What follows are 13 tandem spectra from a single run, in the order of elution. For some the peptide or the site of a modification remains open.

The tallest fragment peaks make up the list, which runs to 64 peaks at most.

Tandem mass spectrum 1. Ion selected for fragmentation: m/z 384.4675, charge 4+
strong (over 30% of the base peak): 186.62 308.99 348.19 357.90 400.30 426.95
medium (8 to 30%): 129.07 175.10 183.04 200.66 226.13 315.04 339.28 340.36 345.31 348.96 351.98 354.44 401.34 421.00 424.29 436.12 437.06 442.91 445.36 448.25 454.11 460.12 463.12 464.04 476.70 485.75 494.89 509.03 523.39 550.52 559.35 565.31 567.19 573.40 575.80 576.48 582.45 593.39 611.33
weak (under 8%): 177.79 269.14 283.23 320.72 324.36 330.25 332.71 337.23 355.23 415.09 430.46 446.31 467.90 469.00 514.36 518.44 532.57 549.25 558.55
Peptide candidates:
1. [+27.9949]-EVKPETKPPEPKK [less likely, 30%]
2. EVKPET[+27.9949]KPPEPKK [less likely, 25%]
3. EVKPETK[+27.9949]PPEPKK [less likely, 15%]
4. EVK[+27.9949]PETKPPEPKK [less likely, 10%]
The doubt is over which residue is modified.
Assignments, taking the likeliest candidate:
  186.62 y3++
  308.99 y8+++
  348.19 y6++
  426.95 y11+++
  463.12 y8++
  575.80 y10++
  582.45 b10++
  611.33 b5

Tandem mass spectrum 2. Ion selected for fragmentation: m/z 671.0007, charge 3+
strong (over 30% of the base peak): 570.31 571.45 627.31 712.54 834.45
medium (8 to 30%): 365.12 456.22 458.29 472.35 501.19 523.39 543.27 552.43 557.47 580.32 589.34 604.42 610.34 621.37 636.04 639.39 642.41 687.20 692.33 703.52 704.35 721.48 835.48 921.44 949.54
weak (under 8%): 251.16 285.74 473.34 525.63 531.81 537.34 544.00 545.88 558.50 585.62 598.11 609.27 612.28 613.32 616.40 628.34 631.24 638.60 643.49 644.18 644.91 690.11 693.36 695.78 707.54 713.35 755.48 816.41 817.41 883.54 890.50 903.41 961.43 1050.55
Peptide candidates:
1. KNNTYAPTAT[+27.9949]SYTPNLAR [about even, 45%]
2. KNNTYAPTATS[+27.9949]YTPNLAR [about even, 40%]
The doubt is over which residue is modified.
Assignments, taking the likeliest candidate:
  285.74 y5++
  456.22 y4-NH3
  458.29 b4
  472.35 b9-H2O++
  545.88 b10++
  552.43 y10-H2O++ or y5-H2O
  570.31 y5
  571.45 y5 isotope
  580.32 b11-H2O++
  589.34 b11++
  604.42 b5-NH3
  621.37 b5
  692.33 b6
  693.36 b6 isotope
  695.78 y13++
  712.54 b13-H2O++
  721.48 b13++
  816.41 y7-H2O
  834.45 y7
  835.48 y7 isotope
  883.54 b16++
  890.50 b8
  903.41 y8-H2O
  921.44 y8
  961.43 b9
  1050.55 y9

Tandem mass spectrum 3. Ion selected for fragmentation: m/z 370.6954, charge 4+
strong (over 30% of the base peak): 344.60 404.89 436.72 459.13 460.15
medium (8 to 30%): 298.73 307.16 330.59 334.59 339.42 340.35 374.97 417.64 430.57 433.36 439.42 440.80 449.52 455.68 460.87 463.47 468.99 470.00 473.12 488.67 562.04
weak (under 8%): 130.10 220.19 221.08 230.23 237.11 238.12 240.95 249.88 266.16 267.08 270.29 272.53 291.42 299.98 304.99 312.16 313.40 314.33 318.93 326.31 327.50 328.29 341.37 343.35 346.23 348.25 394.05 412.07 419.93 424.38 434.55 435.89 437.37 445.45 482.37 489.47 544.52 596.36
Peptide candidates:
1. [+57.0215]-DGKWQIVHFHR [less likely, 30%]
2. DGK[+57.0215]WQIVHFHR [less likely, 25%]
3. D[+57.0215]GKWQIVHFHR [less likely, 20%]
The doubt is over which residue is modified.
Assignments, taking the likeliest candidate:
  298.73 y4++
  312.16 y2
  374.97 y8+++
  404.89 y6++
  436.72 y10+++
  459.13 y3
  468.99 y7++
  562.04 y8++
  596.36 y4

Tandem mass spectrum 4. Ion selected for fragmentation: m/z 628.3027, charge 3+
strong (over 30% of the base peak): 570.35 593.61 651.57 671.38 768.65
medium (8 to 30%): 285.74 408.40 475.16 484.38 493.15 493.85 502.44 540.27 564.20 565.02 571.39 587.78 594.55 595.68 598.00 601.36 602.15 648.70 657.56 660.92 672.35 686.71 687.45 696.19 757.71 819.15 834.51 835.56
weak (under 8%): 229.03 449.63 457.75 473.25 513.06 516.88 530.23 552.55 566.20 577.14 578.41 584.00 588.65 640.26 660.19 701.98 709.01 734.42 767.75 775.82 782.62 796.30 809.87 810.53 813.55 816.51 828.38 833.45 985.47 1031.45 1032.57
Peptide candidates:
1. NNTYAPTATS[+27.9949]YTPNLAR [about even, 40%]
2. NNTYAPTAT[+27.9949]SYTPNLAR [less likely, 35%]
3. NNTYAPT[+27.9949]ATSYTPNLAR [less likely, 10%]
The doubt is over which residue is modified.
Assignments, taking the likeliest candidate:
  229.03 b2
  285.74 y5++
  408.40 b8-H2O++
  473.25 y4
  475.16 b4-H2O or y8++
  493.15 b4
  564.20 b5
  570.35 y5
  571.39 y5 isotope
  657.56 b12++
  671.38 y6
  672.35 y6 isotope
  696.19 y13++
  816.51 y7-H2O
  833.45 b8
  834.51 y7
  835.56 y7 isotope
  1031.45 b10-H2O
  1032.57 b10-H2O isotope

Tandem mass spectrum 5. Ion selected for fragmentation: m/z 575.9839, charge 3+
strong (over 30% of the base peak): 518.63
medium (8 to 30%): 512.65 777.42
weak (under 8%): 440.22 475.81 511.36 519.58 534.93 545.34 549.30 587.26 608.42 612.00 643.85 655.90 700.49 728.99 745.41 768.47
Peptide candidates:
1. GDPGLATIAK[+57.0215]SATIEPK [more likely than not, 70%]
Assignments:
  440.22 b5
  512.65 y15-H2O+++
  518.63 y15+++
  608.42 y11++
  643.85 y12++
  700.49 y13++
  728.99 y14++
  745.41 y7
  777.42 y15++

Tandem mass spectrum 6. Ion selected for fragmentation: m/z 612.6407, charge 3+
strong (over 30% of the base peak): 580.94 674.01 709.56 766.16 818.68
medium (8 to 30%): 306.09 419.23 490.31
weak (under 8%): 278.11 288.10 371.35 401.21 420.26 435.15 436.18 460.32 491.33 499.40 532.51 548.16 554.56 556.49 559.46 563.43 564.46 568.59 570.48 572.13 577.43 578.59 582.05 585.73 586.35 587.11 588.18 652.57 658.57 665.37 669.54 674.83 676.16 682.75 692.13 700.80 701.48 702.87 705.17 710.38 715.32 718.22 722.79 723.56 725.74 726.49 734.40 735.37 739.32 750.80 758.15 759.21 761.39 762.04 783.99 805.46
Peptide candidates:
1. [+27.9949]-NYLAWYQQKPGQSPK [highly likely, 90%]
Elemental formula: C85H122N22O24
Assignments:
  306.09 b2
  419.23 b3
  420.26 b3 isotope
  490.31 b4
  491.33 b4 isotope
  580.94 y10++
  674.01 y11++
  709.56 y12++
  766.16 y13++

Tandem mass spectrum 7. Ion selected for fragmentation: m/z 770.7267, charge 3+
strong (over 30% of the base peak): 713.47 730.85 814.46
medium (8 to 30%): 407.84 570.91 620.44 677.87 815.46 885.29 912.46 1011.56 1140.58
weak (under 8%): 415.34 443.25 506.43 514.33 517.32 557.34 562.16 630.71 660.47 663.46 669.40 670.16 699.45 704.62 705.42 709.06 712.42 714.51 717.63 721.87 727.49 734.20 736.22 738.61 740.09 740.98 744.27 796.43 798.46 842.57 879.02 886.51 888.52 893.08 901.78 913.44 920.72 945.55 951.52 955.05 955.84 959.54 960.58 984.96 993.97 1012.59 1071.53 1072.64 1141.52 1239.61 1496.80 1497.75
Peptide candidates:
1. [+27.9949]-SQLGDRLNVEVDAAPTVDLNR [more likely than not, 65%]
2. S[+27.9949]QLGDRLNVEVDAAPTVDLNR [less likely, 15%]
The doubt is over which residue is modified.
Assignments, taking the likeliest candidate:
  407.84 y7++
  443.25 y8++
  506.43 b9++
  517.32 y4
  570.91 b10++
  620.44 b11++
  677.87 b12++
  699.45 y6-H2O
  713.47 b13++
  796.43 y7-H2O
  798.46 b7
  814.46 y7
  815.46 y7 isotope
  912.46 b8
  913.44 b8 isotope
  1011.56 b9 or b19++
  1071.53 y10
  1072.64 y10 isotope
  1140.58 b10
  1141.52 b10 isotope
  1239.61 b11
  1496.80 b14
  1497.75 b14 isotope

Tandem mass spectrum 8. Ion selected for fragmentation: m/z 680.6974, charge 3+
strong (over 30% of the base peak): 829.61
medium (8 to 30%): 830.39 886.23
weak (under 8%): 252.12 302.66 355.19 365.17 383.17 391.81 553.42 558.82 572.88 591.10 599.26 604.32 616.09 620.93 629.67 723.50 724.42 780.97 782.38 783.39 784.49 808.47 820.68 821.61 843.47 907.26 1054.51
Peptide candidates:
1. [+27.9949]-IKIPDLTDVNAIDRWSR [more likely than not, 80%]
2. IK[+27.9949]IPDLTDVNAIDRWSR [less likely, 10%]
The doubt is over which residue is modified.
Assignments, taking the likeliest candidate:
  252.12 b2-H2O
  365.17 b3-H2O
  383.17 b3
  553.42 y14+++
  558.82 y9++
  591.10 y15+++
  604.32 y4
  723.50 y12++
  780.97 y13++
  829.61 y14++
  886.23 y15++

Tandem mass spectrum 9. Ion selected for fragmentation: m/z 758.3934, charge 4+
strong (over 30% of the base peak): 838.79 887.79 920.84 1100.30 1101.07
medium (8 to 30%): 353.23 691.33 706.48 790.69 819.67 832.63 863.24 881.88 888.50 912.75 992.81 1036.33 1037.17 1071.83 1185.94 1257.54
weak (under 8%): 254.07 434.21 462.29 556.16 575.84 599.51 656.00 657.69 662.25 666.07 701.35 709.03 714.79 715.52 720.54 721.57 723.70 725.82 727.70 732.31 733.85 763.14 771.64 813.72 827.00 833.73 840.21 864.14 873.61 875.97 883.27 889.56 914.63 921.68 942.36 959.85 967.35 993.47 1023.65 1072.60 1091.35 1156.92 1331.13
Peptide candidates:
1. [+57.0215]-ITVFGSGIGASC[+57.0215]VSLLTLSHHSEGLFQR [more likely than not, 70%]
Assignments:
  254.07 b2-H2O
  353.23 b3-H2O
  691.33 y18+++ or a7
  701.35 b7-H2O
  706.48 y12++
  790.69 y22+++
  819.67 y14++ or y23+++
  832.63 b8 or y24-H2O+++
  838.79 y24+++
  863.24 y15++
  887.79 y25+++
  912.75 y16++
  920.84 y26+++
  992.81 y17++
  1036.33 y18++
  1071.83 y19++
  1100.30 y20++
  1257.54 y24++

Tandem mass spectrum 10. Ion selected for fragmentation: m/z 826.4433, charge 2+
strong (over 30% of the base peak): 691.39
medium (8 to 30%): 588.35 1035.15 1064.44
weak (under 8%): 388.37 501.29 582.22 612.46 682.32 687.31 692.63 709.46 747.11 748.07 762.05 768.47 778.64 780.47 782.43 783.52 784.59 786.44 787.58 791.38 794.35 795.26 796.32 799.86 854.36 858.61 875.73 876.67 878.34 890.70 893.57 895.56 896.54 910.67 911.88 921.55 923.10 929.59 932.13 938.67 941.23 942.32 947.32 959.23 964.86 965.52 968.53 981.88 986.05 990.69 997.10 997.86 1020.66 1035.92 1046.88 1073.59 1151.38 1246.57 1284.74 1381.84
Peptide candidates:
1. [+27.9949]-ELPPEEELVSLQLK [more likely than not, 80%]
Assignments:
  388.37 y3
  501.29 y4
  588.35 y5
  687.31 y6
  691.39 y12++
  748.07 y13++
  929.59 y8
  947.32 b8-H2O
  965.52 b8
  1064.44 b9
  1151.38 b10
  1246.57 b11-H2O
  1284.74 y11
  1381.84 y12

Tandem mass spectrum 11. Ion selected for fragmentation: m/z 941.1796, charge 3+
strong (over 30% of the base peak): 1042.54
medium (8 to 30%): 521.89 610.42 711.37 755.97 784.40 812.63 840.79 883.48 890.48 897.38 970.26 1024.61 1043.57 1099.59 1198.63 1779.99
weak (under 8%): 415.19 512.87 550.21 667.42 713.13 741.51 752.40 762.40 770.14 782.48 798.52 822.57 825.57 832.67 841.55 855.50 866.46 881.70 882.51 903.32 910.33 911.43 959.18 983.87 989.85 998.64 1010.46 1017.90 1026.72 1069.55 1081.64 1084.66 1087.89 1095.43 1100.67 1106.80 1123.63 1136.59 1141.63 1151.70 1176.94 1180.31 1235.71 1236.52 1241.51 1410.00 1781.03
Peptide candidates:
1. [+57.0215]-ELNNEILGPVVQFLGVPYATPPLGAR [less likely, 25%]
2. ELNNE[+57.0215]ILGPVVQFLGVPYATPPLGAR [less likely, 5%]
3. E[+57.0215]LNNEILGPVVQFLGVPYATPPLGAR [less likely, 5%]
The doubt is over which residue is modified.
Assignments, taking the likeliest candidate:
  521.89 y10++
  610.42 y6
  711.37 y7
  752.40 b6-H2O
  755.97 b13++
  782.48 y8
  812.63 b14++
  840.79 b15++
  866.46 b7-NH3
  883.48 b7
  890.48 b16++
  970.26 y19++
  1024.61 y10-H2O
  1026.72 y20++
  1042.54 y10
  1043.57 y10 isotope
  1106.80 b20++
  1123.63 y11-H2O
  1136.59 b10
  1141.63 y11
  1198.63 y12
  1235.71 b11
  1779.99 b16
  1781.03 b16 isotope

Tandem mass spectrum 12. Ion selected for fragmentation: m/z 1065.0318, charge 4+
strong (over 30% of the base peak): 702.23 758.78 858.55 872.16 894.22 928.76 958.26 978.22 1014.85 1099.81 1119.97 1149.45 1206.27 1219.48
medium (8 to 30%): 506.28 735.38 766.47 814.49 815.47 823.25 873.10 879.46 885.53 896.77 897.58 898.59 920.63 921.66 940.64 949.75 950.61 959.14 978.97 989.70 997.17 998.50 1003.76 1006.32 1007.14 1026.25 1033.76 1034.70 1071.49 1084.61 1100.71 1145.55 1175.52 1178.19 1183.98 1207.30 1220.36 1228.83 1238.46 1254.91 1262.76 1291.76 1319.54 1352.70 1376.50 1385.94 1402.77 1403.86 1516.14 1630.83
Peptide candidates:
1. LQYSLDYDFQNNQLLVGIIQAAELPALDM[+57.0215]GGTSDPYVK [less likely, 15%]
2. LQYSLDYDFQNNQLLVGIIQAAELPALDMGGTSD[+57.0215]PYVK [less likely, 10%]
3. LQYSLDYDFQNNQLLVGIIQAAELPALD[+57.0215]MGGTSDPYVK [less likely, 10%]
The doubt is over which residue is modified.
Assignments, taking the likeliest candidate:
  506.28 y4
  872.16 b14++
  978.22 b16++
  998.50 b8
  1119.97 b19++
  1145.55 b9
  1183.98 b20++
  1219.48 b21++
  1254.91 b22++
  1319.54 b23++
  1630.83 y30++

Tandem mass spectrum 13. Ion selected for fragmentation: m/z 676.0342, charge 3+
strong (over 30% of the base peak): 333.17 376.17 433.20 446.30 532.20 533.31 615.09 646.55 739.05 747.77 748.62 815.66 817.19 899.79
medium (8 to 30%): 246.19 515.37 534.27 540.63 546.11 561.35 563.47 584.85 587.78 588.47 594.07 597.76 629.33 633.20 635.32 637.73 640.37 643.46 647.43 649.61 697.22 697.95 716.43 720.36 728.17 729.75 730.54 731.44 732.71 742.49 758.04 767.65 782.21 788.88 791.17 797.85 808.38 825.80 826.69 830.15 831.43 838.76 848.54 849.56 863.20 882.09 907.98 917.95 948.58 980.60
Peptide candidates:
1. [+27.9949]-TVFGVTTVLTMTTLSISAR [highly likely, 90%]
Elemental formula: C89H152N22O29S
Assignments:
  246.19 y2
  333.17 y3
  376.17 b3
  433.20 b4
  446.30 y4
  532.20 b5
  533.31 y5
  534.27 y5 isotope
  629.33 y6-NH3
  640.37 b12++
  646.55 y6 or y12++
  747.77 y14++ or b14++
  791.17 b15++
  831.43 y8-NH3
  848.54 y8
  882.09 b17-H2O++
  899.79 y17++

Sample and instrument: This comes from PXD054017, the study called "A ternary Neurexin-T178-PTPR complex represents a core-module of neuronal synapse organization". Organisms in this study: Mus musculus and Rattus norvegicus. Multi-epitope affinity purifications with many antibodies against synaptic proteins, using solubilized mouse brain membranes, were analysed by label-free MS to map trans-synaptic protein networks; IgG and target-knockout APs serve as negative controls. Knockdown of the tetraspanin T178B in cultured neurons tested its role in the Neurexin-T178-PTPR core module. Brain or neuron membrane fractions solubilized in CL-91, affinity-purified, run briefly on SDS-PAGE, lanes cut in two sections, in-gel trypsin digest; nanoLC C18, acetic acid/acetonitrile gradient, Orbitrap Elite (CID top10) or Q Exactive HF-X (HCD top25), positive mode. Sample details: material: brain membrane fraction; treatment: affinity purification with anti-GBRA1; method: Orbitrap Elite, CID top10. Digestion was done with trypsin. Fragment masses are of low resolution, good to about 0.5 m/z.